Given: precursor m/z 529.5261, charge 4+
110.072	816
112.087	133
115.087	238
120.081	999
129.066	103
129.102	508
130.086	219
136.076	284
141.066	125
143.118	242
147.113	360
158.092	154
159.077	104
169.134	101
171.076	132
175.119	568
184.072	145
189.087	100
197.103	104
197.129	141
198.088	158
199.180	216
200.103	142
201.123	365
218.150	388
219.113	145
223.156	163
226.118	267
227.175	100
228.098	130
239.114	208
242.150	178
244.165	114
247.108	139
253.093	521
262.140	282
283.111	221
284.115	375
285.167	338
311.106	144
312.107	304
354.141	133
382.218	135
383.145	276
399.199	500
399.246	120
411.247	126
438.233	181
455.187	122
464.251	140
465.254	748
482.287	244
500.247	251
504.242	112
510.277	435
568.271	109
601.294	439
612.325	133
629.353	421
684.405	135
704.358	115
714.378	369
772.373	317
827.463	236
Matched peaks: 110.072 = H immonium | 112.087 = R-NH3 immonium | 120.081 = F immonium | 129.066 = b2 | 129.102 = y1-H2O | 130.086 = y1-NH3 | 147.113 = y1 | 200.103 = y3(2+) | 262.140 = y2 | 285.167 = b3 | 354.141 = int. THD | 382.218 = b4 | 399.199 = y3 | 455.187 = int. TTHD | 482.287 = a5 | 500.247 = y4 | 510.277 = b5 | 601.294 = y5 | 714.378 = y6 | 772.373 = b7 | 827.463 = y7
Candidate peptides:
1. AGRPQFDTSGTGIIITTHDK, very strong
Modified residues: none
Chemical formula: C91H147N27O31
Theoretical neutral mass: 2114.0756 Da
Precursor error: -0.2 ppm
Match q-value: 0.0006
Order taken from the database: A1-G2, F6-D7, T8-I13

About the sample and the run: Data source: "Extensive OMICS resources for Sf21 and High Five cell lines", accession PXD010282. Species listed for the study: Spodoptera frugiperda and Trichoplusia ni. Recorded for this sample: strain: Sf21; material: cells; extract: tryptic peptides, high pH reversed-phase prefractionated; method: MaxQuant Andromeda peak list, HCD FTMS. Digestion enzyme: trypsin. Fragment peaks have been charge-reduced to 1+ wherever their charge could be determined.